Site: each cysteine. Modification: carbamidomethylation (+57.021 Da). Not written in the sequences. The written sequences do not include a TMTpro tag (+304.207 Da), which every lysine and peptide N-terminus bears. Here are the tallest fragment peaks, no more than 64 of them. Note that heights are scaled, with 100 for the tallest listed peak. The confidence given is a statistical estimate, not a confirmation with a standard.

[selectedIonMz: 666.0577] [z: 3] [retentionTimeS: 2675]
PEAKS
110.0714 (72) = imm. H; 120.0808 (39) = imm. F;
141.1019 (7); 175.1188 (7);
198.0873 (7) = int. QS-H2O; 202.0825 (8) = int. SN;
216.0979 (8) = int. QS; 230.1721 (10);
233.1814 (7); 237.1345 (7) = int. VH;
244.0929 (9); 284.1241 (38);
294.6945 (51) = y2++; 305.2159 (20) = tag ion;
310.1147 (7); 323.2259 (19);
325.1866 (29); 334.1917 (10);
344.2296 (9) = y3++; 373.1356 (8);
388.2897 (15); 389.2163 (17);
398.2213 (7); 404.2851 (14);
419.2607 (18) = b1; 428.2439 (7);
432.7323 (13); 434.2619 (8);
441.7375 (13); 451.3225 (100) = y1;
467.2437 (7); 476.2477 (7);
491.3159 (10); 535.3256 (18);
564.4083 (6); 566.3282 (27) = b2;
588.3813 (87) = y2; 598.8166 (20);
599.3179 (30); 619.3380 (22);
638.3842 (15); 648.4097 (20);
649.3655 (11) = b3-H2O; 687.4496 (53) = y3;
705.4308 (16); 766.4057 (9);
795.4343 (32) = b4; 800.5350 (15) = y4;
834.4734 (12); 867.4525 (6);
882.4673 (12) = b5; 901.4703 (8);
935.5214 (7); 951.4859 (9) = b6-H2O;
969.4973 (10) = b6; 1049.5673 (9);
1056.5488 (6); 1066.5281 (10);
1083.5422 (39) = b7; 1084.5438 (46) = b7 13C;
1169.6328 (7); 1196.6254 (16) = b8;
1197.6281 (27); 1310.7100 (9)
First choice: NFTQSSNLIVHK
Estimated probability: 99%
Formula: C77[13C]14H148N20[15N]4O25 | Calculated monoisotopic mass: 1995.1399 Da | Precursor mass error: +5.7 ppm | Explained intensity: 57% | Backbone bonds with an ion: 10 of 11 | Protein match: Zinc finger protein 195 (ZNF195, O14628) | Measured neutral mass: 1995.151 Da

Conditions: Sample species: Homo sapiens. Proteins were subjected to digestion with trypsin. For these spectra the fragmentation method was HCD.